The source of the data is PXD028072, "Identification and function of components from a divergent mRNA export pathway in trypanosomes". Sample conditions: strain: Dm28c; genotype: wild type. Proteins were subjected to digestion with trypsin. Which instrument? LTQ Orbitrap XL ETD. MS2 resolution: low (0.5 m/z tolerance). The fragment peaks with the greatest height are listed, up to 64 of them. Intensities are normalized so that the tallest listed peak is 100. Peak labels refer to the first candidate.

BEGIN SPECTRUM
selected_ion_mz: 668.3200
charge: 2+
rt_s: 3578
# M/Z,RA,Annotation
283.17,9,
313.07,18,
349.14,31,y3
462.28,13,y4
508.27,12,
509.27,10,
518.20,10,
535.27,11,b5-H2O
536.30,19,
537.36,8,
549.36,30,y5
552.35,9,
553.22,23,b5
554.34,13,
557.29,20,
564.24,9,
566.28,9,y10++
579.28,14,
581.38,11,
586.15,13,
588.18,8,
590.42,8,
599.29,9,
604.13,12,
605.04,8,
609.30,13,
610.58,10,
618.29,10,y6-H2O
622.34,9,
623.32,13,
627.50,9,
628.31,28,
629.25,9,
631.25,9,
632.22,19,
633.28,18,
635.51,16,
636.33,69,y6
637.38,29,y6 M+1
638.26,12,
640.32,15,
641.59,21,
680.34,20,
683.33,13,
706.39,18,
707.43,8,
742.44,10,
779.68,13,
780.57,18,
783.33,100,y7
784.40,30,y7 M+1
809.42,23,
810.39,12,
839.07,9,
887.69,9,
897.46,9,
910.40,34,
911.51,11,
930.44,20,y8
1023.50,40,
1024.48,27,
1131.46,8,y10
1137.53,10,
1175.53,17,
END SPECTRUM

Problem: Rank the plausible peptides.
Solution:
- GFSNFFSSISSR: high, 99%

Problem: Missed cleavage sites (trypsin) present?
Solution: It has none.

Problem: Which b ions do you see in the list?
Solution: b5.

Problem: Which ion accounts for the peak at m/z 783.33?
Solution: Peak at m/z 783.33, assigned y7: the last 7 residues (FSSISSR), charge 1+.